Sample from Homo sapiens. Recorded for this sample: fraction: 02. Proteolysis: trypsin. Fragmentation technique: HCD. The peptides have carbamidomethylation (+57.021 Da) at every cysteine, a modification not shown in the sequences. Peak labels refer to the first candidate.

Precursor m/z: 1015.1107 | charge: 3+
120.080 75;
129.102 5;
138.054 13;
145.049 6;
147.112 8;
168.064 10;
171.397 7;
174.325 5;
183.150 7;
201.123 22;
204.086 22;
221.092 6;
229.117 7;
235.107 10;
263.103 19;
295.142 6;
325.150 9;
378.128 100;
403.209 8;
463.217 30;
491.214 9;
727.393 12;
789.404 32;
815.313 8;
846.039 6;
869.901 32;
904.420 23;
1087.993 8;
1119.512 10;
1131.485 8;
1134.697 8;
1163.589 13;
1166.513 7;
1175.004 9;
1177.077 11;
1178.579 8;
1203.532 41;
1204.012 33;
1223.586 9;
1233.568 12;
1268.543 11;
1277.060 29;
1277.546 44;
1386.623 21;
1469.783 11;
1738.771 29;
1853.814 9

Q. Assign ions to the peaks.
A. 147.11 y(1); 789.40 y(7); 904.42 y(8); 1119.51 y(10); 1233.57 y(11); 1738.77 y(15); 869.90 y(15)++; 1853.81 y(16); 1087.99 y(19)++; 1131.49 y(20)++; 1175.00 y(21)++; 1203.53 y(22)++; 1277.06 y(23)++; 263.10 b(2); 378.13 b(3); 491.21 b(4); 129.10 y(1)-H2O; 1166.51 y(21)-NH3++; 1268.54 y(23)-NH3++; 235.11 a(2); 463.22 a(4); 201.12 internal DI-CO; 229.12 internal DI; 120.08 imm F

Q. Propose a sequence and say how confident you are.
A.
1. FDDIFGSSFSSDPFNFNSQN[Deamidated]GVNKDEK, probability 0.98

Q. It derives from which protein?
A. Huntingtin-interacting protein 1 (HIP1, O00291), residues 347 to 373.

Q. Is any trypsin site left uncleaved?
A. Cleavage was missed after K24, for a total of 1.

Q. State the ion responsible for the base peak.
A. The peak at m/z 378.128 is the ion b(3), which here means the first 3 residues (FDD), charge 1+.